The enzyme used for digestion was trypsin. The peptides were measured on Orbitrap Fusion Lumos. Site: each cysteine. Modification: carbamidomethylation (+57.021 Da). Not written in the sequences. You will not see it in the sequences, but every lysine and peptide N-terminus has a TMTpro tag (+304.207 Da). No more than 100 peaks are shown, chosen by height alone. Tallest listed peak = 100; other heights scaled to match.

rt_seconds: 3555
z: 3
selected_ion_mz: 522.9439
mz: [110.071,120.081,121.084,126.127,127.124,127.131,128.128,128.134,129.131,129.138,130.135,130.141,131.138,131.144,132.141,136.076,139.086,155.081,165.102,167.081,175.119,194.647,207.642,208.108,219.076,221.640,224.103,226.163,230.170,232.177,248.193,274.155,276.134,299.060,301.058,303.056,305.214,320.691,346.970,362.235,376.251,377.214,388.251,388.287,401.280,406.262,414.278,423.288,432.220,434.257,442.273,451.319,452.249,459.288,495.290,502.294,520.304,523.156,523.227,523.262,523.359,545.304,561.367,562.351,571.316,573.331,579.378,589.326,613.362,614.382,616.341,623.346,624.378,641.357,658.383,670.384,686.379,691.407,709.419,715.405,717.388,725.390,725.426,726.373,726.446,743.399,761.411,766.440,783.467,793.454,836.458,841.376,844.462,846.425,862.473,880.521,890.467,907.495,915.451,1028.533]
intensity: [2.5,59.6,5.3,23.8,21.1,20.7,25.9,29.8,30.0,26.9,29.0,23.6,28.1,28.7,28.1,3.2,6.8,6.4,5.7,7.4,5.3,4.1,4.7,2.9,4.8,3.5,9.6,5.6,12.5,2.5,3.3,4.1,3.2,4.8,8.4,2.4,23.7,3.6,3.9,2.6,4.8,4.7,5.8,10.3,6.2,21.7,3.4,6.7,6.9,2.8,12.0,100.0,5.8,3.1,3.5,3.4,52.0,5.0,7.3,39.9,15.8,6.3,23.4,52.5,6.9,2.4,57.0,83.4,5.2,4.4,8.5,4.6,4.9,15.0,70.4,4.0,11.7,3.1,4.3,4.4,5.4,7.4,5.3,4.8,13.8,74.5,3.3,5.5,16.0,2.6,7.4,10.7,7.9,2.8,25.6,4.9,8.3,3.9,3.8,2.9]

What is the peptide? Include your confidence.
1) TNS(ph)PGFQK	0.99

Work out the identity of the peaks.
120.081 (F immonium); 121.084 (F immonium isotope); 126.127 (reporter ion); 127.124 (reporter ion); 127.131 (reporter ion); 128.128 (reporter ion); 128.134 (reporter ion); 129.131 (reporter ion); 129.138 (reporter ion); 130.135 (reporter ion); 130.141 (reporter ion); 131.138 (reporter ion); 131.144 (reporter ion); 132.141 (reporter ion); 155.081 (PG internal); 226.163 (y1++); 276.134 (FQ internal); 305.214 (cleaved tag); 406.262 (b1+); 451.319 (y1+); 502.294 (b2-H2O+); 520.304 (b2+); 561.367 (y2-H2O+); 562.351 (y2-NH3+); 579.378 (y2+); 589.326 (b3-H3PO4+); 686.379 (b4-H3PO4+); 709.419 (y3-NH3+); 726.446 (y3+); 743.399 (b5-H3PO4+); 766.440 (y4-NH3+); 783.467 (y4+); 841.376 (b5+); 880.521 (y5+); 890.467 (b6-H3PO4+)

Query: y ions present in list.
y1, y2, y3, y4 and y5.

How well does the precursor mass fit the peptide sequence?
The computed m/z is 522.9439; the error is therefore -0.1 ppm.